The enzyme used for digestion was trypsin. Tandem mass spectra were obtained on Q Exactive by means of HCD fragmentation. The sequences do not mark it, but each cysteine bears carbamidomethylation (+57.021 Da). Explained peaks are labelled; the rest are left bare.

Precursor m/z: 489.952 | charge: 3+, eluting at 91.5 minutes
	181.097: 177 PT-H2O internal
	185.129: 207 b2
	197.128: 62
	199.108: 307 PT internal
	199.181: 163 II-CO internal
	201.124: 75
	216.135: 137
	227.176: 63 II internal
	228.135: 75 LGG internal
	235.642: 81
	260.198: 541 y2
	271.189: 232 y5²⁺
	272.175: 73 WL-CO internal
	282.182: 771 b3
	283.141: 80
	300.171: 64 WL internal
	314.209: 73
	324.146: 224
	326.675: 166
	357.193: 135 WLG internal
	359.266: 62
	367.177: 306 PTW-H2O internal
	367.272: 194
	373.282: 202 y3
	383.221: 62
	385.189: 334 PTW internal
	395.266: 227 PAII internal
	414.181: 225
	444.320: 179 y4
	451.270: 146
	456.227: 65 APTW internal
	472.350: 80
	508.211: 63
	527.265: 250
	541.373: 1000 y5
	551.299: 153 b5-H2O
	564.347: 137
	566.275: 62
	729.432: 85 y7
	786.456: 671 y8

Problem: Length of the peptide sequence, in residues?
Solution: It contains 14 residues.

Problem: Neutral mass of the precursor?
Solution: Subtract 1.00728 from the m/z and multiply the result by 3: 1466.834 Da.

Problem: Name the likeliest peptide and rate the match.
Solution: LAPTWLGGMPAIIK - 99%

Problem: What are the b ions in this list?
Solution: b2 and b3.